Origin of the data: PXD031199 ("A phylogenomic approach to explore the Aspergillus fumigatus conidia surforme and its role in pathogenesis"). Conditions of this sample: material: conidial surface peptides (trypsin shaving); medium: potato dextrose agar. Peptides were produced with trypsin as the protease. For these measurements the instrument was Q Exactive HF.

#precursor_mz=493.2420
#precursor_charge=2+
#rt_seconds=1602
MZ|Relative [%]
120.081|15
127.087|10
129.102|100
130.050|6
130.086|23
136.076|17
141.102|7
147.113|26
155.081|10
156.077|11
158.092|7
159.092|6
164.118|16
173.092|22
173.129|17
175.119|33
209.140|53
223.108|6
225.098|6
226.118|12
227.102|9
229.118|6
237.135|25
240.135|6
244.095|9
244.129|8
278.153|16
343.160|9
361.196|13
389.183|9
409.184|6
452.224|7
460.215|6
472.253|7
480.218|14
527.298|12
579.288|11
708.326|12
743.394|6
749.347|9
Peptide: HVGDAVEMK, 99%
Modifications: none | Molecular formula: C41H68N12O14S | Calculated monoisotopic mass: 984.4699 Da | Explained intensity: 55% | Bonds covered: 6 of 8 | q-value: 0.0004 | Precursor neutral mass: 984.469 Da
Fragment annotation: y1 (147.113), y2 (278.153), y7 (749.347), b2 (237.135), b4 (409.184), b5 (480.218), b6 (579.288), b7 (708.326), y1-H2O (129.102), y1-NH3 (130.086), y3-H2O (389.183), a2 (209.140), a5 (452.224), GDA internal (244.095), VGDA internal (343.160)